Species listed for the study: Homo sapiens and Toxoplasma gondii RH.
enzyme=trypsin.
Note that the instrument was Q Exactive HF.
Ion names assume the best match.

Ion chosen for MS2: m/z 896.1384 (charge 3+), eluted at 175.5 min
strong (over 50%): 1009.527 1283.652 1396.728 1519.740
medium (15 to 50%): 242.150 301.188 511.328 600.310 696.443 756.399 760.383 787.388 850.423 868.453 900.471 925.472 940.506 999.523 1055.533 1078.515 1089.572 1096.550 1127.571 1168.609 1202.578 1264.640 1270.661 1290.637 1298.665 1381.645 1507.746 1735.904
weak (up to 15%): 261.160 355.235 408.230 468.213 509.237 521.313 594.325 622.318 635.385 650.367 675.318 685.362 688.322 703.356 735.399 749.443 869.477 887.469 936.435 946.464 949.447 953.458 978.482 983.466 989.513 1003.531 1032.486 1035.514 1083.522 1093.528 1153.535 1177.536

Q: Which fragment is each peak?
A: 301.188 -> y3 +PGK, 511.328 -> y5 +PL, 696.443 -> y7 +GK, 940.506 -> y9 +ED, 1055.533 -> y10 +D, 1168.609 -> y11 +L, 1283.652 -> y12 +D, 1396.728 -> y13 +L, 1735.904 -> y16 +PEL, 868.453 -> y16 2+, 925.472 -> y18 2+ +GG, 1009.527 -> y20 2+ +PA, 242.150 -> b2 +LQ, 355.235 -> b3 +L, 1270.661 -> b26 2+, 509.237 -> int(PAGGPE)

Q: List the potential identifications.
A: LQLEGGAPAGGPELLDLDEDGKPLPGK [high]